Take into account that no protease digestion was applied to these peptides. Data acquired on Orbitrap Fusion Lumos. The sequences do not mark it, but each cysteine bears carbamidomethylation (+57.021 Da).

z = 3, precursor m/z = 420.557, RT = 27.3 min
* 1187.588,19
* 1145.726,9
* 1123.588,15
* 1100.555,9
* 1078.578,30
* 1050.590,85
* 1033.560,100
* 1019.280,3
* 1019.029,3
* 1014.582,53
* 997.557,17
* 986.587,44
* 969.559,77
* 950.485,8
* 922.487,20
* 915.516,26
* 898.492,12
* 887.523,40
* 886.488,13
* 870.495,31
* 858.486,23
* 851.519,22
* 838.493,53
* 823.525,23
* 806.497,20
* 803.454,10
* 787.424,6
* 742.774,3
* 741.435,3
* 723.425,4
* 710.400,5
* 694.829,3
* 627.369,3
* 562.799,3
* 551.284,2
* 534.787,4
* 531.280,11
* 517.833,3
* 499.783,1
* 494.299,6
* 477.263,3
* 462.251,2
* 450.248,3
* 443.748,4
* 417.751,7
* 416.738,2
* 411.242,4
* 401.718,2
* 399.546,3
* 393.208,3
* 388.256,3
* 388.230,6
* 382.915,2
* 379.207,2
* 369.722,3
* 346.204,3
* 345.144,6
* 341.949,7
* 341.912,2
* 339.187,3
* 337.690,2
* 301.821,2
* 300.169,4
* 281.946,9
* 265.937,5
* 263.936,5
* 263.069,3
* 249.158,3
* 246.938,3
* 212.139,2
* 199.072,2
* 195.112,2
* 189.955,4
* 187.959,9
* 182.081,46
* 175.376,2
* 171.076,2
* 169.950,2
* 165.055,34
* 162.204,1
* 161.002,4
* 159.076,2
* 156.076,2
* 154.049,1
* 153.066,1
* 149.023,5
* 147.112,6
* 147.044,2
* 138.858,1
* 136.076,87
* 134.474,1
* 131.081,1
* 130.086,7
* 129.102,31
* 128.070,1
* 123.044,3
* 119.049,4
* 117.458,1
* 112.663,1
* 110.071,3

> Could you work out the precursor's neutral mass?
M = (m/z − 1.00728) × 3 = 1258.649 Da.

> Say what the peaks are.
| m/z | ion |
|---|---|
| 182.081 | y1 |
| 345.144 | y2 |
| 337.690 | b5 2+ |
| 401.718 | b6 2+ |
| 915.516 | b7 |
| 1078.578 | b8 |
| 212.139 | b2-CH4SO |
| 393.208 | b6-NH3 2+ |
| 851.519 | b7-CH4SO |
| 898.492 | b7-NH3 |
| 1014.582 | b8-CH4SO |
| 531.280 | b8-NH3 2+ |
| 887.523 | a7 |
| 1050.590 | a8 |
| 136.076 | immonium Y |

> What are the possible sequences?
KM[Oxidation]NKRQLYY - 0.99

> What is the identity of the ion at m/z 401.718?
Assignment for m/z 401.718: b6 2+, i.e. the first 6 residues (KMNKRQ), charge 2+.